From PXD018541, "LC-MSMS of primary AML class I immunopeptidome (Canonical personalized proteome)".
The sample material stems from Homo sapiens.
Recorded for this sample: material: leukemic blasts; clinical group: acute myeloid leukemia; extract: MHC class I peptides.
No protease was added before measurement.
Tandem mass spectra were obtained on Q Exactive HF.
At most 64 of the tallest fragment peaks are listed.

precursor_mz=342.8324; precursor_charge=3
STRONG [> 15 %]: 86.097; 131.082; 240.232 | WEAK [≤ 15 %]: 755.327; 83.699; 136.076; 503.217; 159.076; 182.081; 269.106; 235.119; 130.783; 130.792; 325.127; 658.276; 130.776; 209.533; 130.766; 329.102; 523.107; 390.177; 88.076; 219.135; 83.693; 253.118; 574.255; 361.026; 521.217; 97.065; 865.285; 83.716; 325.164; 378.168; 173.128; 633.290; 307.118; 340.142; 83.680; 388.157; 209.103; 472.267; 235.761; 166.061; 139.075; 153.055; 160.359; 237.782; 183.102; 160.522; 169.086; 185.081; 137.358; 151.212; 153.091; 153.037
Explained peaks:
imm L/I: 86.097
internal SA-CO: 131.082
y6: 755.327
imm Y: 136.076
internal PHMH: 503.217
internal SA: 159.076
y1: 182.081
internal HM: 269.106
internal PH: 235.119
y5: 658.276
y3: 390.177
y2: 253.118
internal PHMHA: 574.255
y4: 521.217
y6 2+: 378.168
a2: 173.128
internal MHA: 340.142
internal HA: 209.103
ID: ISAPHMHAY [99%]
Calculated mass: 1025.4753 Da | Error: +0.1 ppm | Bond coverage: 6 of 8 | Protein: Protein-L-isoaspartate(D-aspartate) O-methyltransferase (PCMT1, P22061) | Residues: 59-67 | Precursor neutral mass: 1025.475 Da